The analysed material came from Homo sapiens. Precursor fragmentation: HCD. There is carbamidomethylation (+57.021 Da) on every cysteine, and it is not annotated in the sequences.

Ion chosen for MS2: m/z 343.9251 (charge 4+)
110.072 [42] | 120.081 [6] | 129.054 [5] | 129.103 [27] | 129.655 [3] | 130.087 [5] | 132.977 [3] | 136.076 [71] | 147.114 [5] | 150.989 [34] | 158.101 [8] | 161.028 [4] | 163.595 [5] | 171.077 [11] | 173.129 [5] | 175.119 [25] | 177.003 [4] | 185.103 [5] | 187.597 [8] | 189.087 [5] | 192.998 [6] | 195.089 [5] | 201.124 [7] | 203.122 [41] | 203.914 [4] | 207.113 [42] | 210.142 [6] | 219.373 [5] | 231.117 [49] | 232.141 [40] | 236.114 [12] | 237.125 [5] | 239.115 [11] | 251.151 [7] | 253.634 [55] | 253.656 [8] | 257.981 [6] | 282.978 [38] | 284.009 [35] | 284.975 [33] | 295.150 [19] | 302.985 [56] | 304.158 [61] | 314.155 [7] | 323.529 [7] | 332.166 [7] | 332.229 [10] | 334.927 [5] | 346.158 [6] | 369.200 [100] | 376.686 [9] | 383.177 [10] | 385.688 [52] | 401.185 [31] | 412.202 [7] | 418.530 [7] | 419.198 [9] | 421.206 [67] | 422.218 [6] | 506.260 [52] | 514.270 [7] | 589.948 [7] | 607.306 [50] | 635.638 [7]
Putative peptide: MVTSLAYTHHGR [99%]
Chemical formula: C59H93N19O17S
Calculated mass: 1371.6718 Da
Bonds covered: 10 of 11
Observed mass: 1371.671 Da
Order not fixed by the main ion series: M1-V2
Matched peaks: 369.200: y3 | 136.076: Y immonium | 421.206: y7^2+ | 304.158: y5^2+ | 253.634: y4^2+ | 385.688: y6^2+ | 506.260: y4 | 607.306: y5 | 231.117: b2 | 110.072: H immonium | 203.122: a2 | 232.141: y2 | 401.185: b4-H2O | 175.119: y1 | 295.150: y5-H2O^2+ | 171.077: internal TS-H2O | 239.115: internal TH | 419.198: b4 | 376.686: y6-H2O^2+ | 332.166: b3 | 201.124: internal VT | 514.270: b5-H2O | 314.155: b3-H2O | 412.202: y7-H2O^2+ | 185.103: y3^2+ | 173.129: internal VT-CO | 189.087: internal TS | 195.089: internal HG